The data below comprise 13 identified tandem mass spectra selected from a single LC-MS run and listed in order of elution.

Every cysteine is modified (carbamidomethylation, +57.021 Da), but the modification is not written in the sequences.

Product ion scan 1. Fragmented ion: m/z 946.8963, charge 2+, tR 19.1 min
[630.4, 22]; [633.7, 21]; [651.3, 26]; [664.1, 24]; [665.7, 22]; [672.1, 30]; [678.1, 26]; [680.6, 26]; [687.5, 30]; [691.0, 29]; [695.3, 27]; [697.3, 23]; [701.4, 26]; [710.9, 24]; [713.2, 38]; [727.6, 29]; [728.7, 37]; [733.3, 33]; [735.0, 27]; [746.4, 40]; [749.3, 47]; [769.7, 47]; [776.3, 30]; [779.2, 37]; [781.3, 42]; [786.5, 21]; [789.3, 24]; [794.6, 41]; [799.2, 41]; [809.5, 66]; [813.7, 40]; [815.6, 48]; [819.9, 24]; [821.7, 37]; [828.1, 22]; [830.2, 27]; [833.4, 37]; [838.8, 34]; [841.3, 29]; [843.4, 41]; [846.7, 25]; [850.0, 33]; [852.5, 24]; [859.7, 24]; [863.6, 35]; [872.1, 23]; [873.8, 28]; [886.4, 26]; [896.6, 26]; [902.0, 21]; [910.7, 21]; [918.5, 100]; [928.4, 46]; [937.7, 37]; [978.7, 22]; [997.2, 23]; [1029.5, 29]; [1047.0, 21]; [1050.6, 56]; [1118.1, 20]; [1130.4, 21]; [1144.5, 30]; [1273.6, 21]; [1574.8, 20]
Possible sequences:
  AEREAGGGDADDEATEGSR 90%
Mods: none
Bond coverage: 5 of 18
Peaks accounted for:
1050.6,y10+
749.3,y7+
843.4,b9+
937.7,parent-H2O++
1144.5,b12+
1029.5,b11+
896.6,b10-H2O+
1273.6,b13+
1574.8,b16+

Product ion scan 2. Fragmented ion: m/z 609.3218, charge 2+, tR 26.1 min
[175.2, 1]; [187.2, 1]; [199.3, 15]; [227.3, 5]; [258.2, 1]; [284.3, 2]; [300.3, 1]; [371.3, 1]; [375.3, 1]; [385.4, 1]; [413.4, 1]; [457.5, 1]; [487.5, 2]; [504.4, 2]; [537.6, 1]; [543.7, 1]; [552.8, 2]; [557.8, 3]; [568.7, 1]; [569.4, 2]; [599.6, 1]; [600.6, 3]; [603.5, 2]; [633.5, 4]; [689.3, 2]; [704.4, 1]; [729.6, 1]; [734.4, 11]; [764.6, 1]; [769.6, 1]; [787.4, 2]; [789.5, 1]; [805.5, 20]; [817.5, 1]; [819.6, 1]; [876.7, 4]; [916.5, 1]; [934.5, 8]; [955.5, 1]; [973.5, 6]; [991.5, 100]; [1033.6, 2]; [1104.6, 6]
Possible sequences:
  LIGEATEETVR 99%
Mods: none
Bond coverage: 9 of 10
Peaks accounted for:
991.5,y9+
805.5,y7+
199.3,a2+
734.4,y6+
934.5,y8+
1104.6,y10+
973.5,y9-H2O+
227.3,b2+
633.5,y5+
600.6,parent-H2O++
504.4,y4+
284.3,b3+
375.3,y3+
175.2,y1+

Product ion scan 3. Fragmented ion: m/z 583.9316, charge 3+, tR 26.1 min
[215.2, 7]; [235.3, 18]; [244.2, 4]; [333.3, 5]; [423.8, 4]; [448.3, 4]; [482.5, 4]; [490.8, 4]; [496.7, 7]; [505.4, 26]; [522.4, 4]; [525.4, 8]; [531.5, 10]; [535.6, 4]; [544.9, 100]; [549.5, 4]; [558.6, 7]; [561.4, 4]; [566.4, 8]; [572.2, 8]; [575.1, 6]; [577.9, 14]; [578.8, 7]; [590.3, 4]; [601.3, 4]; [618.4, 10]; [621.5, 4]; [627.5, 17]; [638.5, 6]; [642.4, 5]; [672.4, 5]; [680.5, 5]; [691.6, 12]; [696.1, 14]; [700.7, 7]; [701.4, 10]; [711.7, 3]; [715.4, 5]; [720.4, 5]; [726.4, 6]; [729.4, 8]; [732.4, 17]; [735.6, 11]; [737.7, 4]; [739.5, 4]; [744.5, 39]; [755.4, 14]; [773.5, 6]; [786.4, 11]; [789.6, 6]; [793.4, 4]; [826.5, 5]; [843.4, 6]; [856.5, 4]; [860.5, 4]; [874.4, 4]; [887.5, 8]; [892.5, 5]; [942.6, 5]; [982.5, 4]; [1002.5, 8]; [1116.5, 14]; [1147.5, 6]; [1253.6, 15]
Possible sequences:
  VYPHHNDTGGFFCAK 99%
Mods: only the fixed ones
Bond coverage: 10 of 14
Peaks accounted for:
544.9,y14-H2O+++
744.5,y13++
235.3,a2+
627.5,y11++
1253.6,y11+
696.1,y12++
1116.5,y10+
577.9,parent-H2O+++
786.4,y7+
735.6,y13-H2O++
618.4,y11-H2O++
729.4,y6+
525.4,y4+
887.5,y8+
1002.5,y9+
720.4,a6+
672.4,y5+
793.4,b14-H2O++

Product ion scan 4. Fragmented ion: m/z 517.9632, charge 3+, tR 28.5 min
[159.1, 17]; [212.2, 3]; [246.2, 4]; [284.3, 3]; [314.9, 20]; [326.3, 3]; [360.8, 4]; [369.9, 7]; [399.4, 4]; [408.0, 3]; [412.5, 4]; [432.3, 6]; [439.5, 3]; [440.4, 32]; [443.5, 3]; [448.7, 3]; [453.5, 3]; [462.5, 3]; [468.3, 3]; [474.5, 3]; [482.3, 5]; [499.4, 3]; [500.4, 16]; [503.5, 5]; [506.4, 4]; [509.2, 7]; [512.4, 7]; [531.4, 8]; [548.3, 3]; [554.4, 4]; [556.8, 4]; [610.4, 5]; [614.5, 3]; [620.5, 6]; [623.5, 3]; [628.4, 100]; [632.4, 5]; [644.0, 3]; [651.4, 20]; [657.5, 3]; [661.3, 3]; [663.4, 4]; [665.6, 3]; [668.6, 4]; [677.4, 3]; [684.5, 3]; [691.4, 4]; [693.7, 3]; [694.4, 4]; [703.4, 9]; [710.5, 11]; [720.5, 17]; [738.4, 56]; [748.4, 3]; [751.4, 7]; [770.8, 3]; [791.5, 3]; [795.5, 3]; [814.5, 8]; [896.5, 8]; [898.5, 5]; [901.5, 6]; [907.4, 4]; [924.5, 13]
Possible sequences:
  RLAVPNSWPVERK 99%
Mods: none
Bond coverage: 7 of 12
Peaks accounted for:
628.4,y5+
738.4,b7+
440.4,b4+
651.4,b6+
314.9,y5++
159.1,immonium W
720.5,b7-H2O+
924.5,b8+
703.4,b12++
896.5,a8+
531.4,y4+
814.5,y6+
369.9,b7++
901.5,y7+
432.3,y3+
610.4,y5-H2O+
556.8,y9++
326.3,b6++

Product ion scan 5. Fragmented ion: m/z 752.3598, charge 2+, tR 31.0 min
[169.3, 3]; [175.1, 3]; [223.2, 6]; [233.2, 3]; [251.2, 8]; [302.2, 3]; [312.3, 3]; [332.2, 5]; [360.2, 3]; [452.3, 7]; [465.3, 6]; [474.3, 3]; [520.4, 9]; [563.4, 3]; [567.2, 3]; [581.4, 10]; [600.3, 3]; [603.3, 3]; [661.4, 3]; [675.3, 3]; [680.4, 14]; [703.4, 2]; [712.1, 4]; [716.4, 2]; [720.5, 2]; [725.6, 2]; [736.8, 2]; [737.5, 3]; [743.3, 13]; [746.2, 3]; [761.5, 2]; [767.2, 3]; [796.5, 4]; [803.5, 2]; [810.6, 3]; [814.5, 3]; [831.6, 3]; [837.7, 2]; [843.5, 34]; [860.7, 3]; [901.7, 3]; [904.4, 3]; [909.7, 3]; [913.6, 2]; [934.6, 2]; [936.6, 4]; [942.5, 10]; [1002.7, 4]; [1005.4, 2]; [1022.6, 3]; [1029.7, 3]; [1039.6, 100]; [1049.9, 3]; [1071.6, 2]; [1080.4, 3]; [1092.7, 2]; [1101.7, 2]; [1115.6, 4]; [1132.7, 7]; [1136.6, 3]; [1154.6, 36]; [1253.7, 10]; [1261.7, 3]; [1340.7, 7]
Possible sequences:
  YSVDPVYVEGGYR 99%
Mods: none
Bond coverage: 10 of 12
Peaks accounted for:
1039.6,y9+
1154.6,y10+
843.5,y7+
680.4,y6+
743.3,parent-H2O++
1253.7,y11+
942.5,y8+
581.4,y5+
520.4,y9++
251.2,b2+
1340.7,y12+
452.3,y4+
465.3,b4+
223.2,a2+
332.2,b3-H2O+
1136.6,y10-H2O+
1022.6,y9-NH3+
175.1,y1+
233.2,b2-H2O+
661.4,b6+
563.4,y5-H2O+

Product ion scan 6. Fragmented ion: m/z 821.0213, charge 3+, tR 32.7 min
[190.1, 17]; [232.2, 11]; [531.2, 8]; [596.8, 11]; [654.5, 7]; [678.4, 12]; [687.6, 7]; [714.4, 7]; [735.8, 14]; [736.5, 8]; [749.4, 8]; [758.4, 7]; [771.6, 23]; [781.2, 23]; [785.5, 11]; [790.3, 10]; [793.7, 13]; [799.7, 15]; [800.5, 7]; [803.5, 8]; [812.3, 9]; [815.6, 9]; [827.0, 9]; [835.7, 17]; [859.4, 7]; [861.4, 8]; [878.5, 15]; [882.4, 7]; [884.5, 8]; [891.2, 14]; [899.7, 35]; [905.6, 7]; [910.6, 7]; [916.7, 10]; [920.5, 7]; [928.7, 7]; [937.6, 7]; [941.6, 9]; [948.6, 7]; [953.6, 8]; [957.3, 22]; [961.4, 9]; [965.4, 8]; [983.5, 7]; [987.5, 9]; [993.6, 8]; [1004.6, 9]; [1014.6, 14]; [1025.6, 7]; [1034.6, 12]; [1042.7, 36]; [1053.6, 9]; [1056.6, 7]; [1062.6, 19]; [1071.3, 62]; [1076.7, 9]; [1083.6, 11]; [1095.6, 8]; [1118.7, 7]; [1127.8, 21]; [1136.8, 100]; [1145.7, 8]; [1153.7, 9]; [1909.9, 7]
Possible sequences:
  [Acetyl]-M[Oxidation]MGGNDQQAYDRGTSLFSPDGR 95%
Mods: acetylation on the N-terminus and oxidation on M1
Bond coverage: 13 of 21
Peaks accounted for:
1136.8,y21++
1071.3,y20++
1042.7,y19++
899.7,y16++
771.6,y14++
957.3,y17++ or b17-H2O++
1127.8,y21-H2O++
835.7,y15++
190.1,b1+
878.5,y8+
735.8,y13++
678.4,y6+
232.2,y2+
596.8,y11++
531.2,y5+
861.4,y8-NH3+
654.5,y12++
714.4,y20+++
758.4,y21+++
920.5,b8+

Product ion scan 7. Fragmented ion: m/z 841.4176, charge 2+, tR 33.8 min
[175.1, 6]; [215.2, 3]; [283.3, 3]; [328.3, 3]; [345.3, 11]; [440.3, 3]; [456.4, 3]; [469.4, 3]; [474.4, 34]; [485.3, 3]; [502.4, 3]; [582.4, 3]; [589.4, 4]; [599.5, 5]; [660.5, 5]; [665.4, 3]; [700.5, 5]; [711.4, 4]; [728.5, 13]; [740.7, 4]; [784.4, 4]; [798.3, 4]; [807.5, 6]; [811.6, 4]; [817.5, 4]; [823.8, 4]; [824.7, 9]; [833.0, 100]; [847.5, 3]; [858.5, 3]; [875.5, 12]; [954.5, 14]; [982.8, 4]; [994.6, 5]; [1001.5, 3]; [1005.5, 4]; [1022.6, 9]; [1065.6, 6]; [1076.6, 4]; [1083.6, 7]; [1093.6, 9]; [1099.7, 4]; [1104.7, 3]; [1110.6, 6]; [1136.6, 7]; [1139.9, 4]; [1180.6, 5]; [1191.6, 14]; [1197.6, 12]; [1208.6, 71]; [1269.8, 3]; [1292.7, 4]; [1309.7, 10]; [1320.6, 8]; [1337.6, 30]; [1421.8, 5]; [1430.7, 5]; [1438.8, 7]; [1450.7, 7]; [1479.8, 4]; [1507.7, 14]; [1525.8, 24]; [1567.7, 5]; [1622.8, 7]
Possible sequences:
  RSQINEFFADELGR 99%
Mods: none
Bond coverage: 12 of 13
Peaks accounted for:
1208.6,b10+
474.4,y4+
1337.6,b11+
1525.8,y13+
1507.7,b13+
1191.6,b10-NH3+
954.5,y8+
728.5,b6+
1197.6,y10+
875.5,b7+
345.3,y3+
1309.7,a11+
1093.6,b9+
1022.6,b8+
1320.6,b11-NH3+
1438.8,y12+
1083.6,y9+
1450.7,b12+
175.1,y1+
807.5,y7+
1421.8,y12-NH3+
994.6,a8+
700.5,a6+
660.5,y6+
1076.6,b9-NH3+
711.4,b6-NH3+
589.4,y5+
1292.7,y11-H2O+
1479.8,a13+
1005.5,b8-NH3+
485.3,b4+
858.5,b7-NH3+
215.2,y2-NH3+
847.5,a7+
328.3,y3-NH3+
582.4,b5-NH3+

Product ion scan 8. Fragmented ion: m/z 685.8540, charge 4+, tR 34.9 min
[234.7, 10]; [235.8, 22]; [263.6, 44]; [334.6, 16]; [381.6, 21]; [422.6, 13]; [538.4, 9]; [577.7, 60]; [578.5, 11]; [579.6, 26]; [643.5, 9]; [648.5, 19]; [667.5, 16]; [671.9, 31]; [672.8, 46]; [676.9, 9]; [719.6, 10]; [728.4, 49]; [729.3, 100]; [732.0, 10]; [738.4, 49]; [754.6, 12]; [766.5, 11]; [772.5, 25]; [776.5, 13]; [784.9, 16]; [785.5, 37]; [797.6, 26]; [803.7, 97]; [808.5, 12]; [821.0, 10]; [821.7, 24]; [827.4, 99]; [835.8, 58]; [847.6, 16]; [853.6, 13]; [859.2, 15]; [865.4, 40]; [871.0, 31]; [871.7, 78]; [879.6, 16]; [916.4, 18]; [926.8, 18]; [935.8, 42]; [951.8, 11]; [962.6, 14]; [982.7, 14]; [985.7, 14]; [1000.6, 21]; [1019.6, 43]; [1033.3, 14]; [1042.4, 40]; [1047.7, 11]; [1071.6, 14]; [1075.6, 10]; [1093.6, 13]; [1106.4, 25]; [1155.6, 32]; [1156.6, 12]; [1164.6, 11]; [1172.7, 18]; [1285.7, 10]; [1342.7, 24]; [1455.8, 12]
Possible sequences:
  FDAPVKNVEATILGEHGDAQAPVFSK 99%
Mods: none
Bond coverage: 18 of 25
Peaks accounted for:
577.7,y5+
835.8,y16++
728.4,y14++ or b14++
1019.6,y10+
935.8,y18++
1042.4,y20++
865.4,y25+++
1155.6,y22++
871.0,y17++
671.9,y13++
772.5,b7+
1106.4,y21++
1342.7,y13+
381.6,y3+
1000.6,b9+
648.5,y6+
926.8,y18-H2O++
1172.7,b11+
784.9,y15++
847.6,y8+
1071.6,b10+
962.6,y9+
1033.3,y20-H2O++
853.6,b8-H2O+
776.5,y7+
754.6,b7-H2O+ or b22+++
1455.8,y14+ or b14+
578.5,y5+ iso1
719.6,b14-H2O++ or y14-H2O++
1285.7,y12+
643.5,b12++ or y12++

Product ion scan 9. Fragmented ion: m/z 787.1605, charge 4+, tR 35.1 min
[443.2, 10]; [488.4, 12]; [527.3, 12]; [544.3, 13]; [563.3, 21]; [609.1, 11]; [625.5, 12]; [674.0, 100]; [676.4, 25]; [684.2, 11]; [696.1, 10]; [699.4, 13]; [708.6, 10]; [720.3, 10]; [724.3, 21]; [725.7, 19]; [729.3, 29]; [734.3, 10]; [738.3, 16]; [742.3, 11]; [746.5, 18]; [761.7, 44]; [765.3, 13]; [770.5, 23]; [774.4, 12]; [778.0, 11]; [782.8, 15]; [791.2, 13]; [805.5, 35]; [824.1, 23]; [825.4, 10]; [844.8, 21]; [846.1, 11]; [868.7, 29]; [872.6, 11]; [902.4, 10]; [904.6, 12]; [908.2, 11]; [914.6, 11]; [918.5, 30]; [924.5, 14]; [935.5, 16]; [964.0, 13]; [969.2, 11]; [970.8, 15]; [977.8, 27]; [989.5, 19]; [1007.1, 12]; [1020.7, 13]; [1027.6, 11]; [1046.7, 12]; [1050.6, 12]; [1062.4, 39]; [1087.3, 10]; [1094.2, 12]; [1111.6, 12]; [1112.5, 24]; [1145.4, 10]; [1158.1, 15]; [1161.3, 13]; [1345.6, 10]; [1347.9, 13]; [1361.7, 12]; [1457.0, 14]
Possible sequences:
  TPTDEPLAVVGNGSHVDPIAEKLELGYPAR 90%
Mods: none
Bond coverage: 12 of 29
Peaks accounted for:
1062.4,y20++
805.5,y7+
918.5,y8+
676.4,y6+
563.3,y5+
738.3,b15++
782.8,parent-H2O++++
1457.0,y13+
924.5,b9+
544.3,b5+
1161.3,y22++
1046.7,y9+
1050.6,b21++
904.6,y16++
1111.6,y21++

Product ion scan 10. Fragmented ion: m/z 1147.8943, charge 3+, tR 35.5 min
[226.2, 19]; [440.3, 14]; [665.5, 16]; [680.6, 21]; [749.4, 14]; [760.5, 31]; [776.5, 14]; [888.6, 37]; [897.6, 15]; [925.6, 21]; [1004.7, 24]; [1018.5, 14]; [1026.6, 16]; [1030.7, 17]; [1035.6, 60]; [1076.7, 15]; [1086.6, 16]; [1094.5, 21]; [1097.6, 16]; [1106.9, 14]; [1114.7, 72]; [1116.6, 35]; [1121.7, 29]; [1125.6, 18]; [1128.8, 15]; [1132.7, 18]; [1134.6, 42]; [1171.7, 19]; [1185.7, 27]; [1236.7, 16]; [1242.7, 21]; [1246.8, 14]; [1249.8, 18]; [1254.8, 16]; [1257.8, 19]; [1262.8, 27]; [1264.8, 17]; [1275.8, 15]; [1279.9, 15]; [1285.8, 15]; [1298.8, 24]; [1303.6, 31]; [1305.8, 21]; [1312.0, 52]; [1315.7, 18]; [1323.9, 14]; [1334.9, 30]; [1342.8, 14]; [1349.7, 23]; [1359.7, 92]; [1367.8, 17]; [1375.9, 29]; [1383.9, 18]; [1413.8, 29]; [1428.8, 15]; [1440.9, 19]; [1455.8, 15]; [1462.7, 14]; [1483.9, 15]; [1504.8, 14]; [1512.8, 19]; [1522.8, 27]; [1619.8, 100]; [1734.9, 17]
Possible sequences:
  DIEGFEGAPLEPKPVQDPYPQVFQGGNSQAAR 90%
Mods: none
Bond coverage: 13 of 31
Peaks accounted for:
1619.8,y15+
1359.7,y13+
1035.6,y10+
1312.0,y24++
1134.6,y11+
888.6,y9+
1116.6,y11-H2O+
760.5,y8+
1522.8,y14+
1262.8,y12+
680.6,y13++
1094.5,y20++
1440.9,y27++
1734.9,y16+
1254.8,y23-H2O++
1455.8,b27++
1342.8,y13-NH3+
1018.5,y10-NH3+
1504.8,y14-H2O+
1462.7,b14-H2O+

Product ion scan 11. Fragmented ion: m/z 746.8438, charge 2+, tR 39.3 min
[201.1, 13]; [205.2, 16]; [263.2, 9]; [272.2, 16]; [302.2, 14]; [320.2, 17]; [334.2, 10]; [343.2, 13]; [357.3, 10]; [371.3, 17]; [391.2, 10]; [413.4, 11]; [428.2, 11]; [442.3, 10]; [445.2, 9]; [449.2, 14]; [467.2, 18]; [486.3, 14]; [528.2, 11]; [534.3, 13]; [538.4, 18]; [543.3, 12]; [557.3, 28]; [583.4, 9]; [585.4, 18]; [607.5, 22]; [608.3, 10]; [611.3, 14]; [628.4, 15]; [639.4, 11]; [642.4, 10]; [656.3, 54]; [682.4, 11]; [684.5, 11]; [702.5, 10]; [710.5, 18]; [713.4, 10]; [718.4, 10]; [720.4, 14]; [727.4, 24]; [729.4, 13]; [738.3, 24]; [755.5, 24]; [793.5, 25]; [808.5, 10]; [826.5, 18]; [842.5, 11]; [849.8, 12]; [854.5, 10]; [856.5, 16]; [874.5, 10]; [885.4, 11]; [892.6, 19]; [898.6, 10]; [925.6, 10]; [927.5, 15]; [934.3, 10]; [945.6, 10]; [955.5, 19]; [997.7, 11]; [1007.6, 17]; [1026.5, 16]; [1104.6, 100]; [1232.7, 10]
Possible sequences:
  VAGDIEAVAEAFDGE 99%
Mods: none
Bond coverage: 9 of 14
Peaks accounted for:
656.3,b7+
557.3,a6+
755.5,b8+
738.3,y7+
955.5,b10+
467.2,y4+
826.5,b9+
538.4,y5+
585.4,b6+
320.2,y3+
1026.5,b11+
205.2,y2+
628.4,a7+
449.2,y4-H2O+
343.2,b4+
808.5,b9-H2O+

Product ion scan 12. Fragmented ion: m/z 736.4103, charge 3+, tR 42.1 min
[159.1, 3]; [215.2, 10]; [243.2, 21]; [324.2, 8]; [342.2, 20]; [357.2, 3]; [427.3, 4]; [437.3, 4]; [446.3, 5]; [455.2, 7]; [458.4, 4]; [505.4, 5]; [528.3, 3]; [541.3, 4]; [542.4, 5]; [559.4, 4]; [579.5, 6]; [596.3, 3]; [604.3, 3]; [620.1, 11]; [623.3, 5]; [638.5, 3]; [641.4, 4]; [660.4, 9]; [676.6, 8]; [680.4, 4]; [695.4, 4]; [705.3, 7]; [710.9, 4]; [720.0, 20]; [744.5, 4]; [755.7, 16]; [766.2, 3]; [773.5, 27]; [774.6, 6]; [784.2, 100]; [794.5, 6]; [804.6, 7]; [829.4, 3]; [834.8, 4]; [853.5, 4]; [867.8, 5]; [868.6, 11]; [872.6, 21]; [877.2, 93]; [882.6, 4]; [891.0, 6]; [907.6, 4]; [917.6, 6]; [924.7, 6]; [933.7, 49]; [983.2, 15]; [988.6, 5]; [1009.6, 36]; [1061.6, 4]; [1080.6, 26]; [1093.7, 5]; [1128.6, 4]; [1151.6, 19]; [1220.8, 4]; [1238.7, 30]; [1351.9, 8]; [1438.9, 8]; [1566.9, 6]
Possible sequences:
  ELVLWGASLSAAHVLTLAAER 99%
Mods: none
Bond coverage: 16 of 20
Peaks accounted for:
784.2,y16++
877.2,y17++
933.7,y18++
1009.6,y9+
1238.7,y12+
773.5,y7+
1080.6,y10+
872.6,y8+
243.2,b2+
720.0,y14++
342.2,b3+
1151.6,y11+
755.7,y15++
983.2,y19++
620.1,y12++
215.2,a2+
660.4,y6+
324.2,b3-H2O+
1438.9,y14+
1351.9,y13+
676.6,y13++
455.2,b4+
1566.9,y16+
623.3,b5-H2O+
446.3,y4+
505.4,y9++
542.4,y5-NH3+
559.4,y5+
710.9,y14-H2O++
680.4,b6-H2O+
641.4,b5+
427.3,a4+
159.1,immonium W
357.2,y3-H2O+

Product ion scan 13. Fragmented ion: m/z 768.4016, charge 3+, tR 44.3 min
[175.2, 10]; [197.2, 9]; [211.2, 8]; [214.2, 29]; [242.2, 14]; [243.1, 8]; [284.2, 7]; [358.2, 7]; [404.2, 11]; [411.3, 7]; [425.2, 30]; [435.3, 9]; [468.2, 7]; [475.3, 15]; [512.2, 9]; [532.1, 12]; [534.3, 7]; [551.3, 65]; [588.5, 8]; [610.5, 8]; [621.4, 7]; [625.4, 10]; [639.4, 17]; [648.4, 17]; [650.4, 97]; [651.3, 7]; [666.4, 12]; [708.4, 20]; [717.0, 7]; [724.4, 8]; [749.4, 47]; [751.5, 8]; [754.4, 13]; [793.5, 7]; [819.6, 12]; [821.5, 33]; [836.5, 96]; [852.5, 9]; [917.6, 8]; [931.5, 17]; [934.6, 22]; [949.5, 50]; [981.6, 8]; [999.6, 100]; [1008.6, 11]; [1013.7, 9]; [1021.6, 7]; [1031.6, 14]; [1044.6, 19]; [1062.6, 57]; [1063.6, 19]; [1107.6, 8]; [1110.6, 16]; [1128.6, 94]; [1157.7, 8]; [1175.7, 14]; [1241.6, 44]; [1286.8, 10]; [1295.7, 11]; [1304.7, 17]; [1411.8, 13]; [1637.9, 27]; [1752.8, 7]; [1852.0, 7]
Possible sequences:
  QIPIVDPEGLLEYSVVFNDR 99%
Mods: none
Bond coverage: 15 of 19
Peaks accounted for:
999.6,y8+
650.4,y5+
836.5,y7+
1128.6,y9+
551.3,y4+
1062.6,b10+
949.5,b9+
749.4,y6+
1241.6,y10+
214.2,a2+
1637.9,y14+
1044.6,b10-H2O+
1063.6,b10+ iso1
931.5,b9-H2O+
1304.7,b12+
648.4,b6-H2O+
1110.6,y9-H2O+
475.3,b9++
1031.6,y18++
242.2,b2+
1175.7,b11+
1411.8,y12+
532.1,b10++
666.4,b6+
819.6,y14++
404.2,y3+
1286.8,b12-H2O+
175.2,y1+
435.3,b4-NH3+
1157.7,b11-H2O+
981.6,y8-H2O+
588.5,b11++
917.6,y16-H2O++
1752.8,y15+
651.3,y5+ iso1
621.4,y10++
1852.0,y16+

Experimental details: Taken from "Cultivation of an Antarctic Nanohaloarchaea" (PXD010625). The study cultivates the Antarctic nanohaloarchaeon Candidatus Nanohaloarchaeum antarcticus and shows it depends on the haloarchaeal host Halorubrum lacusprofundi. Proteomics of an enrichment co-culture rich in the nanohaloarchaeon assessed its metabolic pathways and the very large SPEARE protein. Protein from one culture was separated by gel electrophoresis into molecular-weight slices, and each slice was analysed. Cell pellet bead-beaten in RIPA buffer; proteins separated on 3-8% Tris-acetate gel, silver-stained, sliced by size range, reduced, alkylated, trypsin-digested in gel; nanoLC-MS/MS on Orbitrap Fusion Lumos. The sample: run type: fraction series; organism: Candidatus Nanohaloarchaeum antarcticus with Halorubrum lacusprofundi (enrichment co-culture); material: cells (whole cell protein extract); extract: SDS-PAGE gel slice, in-gel trypsin digest; fraction: gel slice below 52 kDa. Digestion was done with trypsin. Run on Orbitrap Fusion Lumos. MS2 resolution: low (0.5 m/z tolerance).